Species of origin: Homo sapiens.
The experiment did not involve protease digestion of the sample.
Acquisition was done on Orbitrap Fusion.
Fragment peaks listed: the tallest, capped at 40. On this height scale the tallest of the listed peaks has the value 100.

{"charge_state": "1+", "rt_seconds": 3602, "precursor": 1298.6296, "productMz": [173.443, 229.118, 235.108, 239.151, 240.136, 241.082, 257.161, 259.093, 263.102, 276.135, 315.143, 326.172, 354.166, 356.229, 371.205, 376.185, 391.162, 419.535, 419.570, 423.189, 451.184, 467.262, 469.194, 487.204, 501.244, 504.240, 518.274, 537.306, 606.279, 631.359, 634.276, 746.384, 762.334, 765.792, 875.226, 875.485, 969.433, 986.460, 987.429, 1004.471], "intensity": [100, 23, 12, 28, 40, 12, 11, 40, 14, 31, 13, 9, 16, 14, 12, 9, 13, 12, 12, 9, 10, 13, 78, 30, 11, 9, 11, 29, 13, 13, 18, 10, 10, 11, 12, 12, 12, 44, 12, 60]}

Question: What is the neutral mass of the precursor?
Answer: Multiplying (m/z − 1.00728) by 1 gives a neutral mass of 1297.622 Da.

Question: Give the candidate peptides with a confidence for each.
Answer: {"EELDFQKNIY": "99%"}

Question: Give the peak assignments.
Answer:
ion	m/z
b2	259.09
int KNI	356.23
int QKN	371.21
int LDF	376.19
int DFQ	391.16
b4	487.20
int FQKN	518.27
y4	537.31
a5	606.28
b5	634.28
b6	762.33
b8-H2O	986.46
b8	1004.47

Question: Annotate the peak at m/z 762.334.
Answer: That's b6 at m/z 762.334, in other words the first 6 residues (EELDFQ), charge 1+.